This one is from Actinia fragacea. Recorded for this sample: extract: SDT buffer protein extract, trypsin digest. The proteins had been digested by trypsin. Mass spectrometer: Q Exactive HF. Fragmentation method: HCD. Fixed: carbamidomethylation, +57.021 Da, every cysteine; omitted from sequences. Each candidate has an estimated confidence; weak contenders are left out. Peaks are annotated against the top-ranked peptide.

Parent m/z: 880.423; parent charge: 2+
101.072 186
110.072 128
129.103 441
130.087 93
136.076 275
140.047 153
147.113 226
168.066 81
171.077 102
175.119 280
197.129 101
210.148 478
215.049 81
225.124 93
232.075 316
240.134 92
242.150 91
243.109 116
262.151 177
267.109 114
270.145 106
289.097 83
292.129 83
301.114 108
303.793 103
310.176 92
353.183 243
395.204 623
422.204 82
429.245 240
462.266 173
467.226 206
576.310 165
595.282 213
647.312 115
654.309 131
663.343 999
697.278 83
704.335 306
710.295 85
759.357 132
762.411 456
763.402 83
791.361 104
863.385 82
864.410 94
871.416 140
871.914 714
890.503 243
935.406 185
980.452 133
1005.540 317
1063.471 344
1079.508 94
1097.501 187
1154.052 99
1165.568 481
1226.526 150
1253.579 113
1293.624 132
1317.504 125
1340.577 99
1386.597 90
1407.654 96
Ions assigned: 175.119 y1; 262.151 y2; 462.266 y4; 576.310 y5; 663.343 y6; 762.411 y7; 890.503 y8; 1005.540 y9; 1165.568 y10; 1293.624 y11; 647.312 y11++; 1407.654 y12; 704.335 y12++; 225.124 b2; 353.183 b3; 467.226 b4; 595.282 b5; 1097.501 b9; 759.357 y13-H2O++; 197.129 a2; 871.416 precursor-H2O++; 871.914 precursor-NH3++; 242.150 internal LQ; 243.109 internal QN; 289.097 internal QC; 429.245 internal KVSN; 101.072 imm Q
Candidate: [Gln->pyro-Glu]-QLQNQCDKVSNSLSR
Confidence: 0.99
Chemical formula: C70H118N24O27S
Intensity explained: 53%
Precursor neutral mass: 1758.831 Da
Order not shown by the fragments: Q1-L2, S12-L13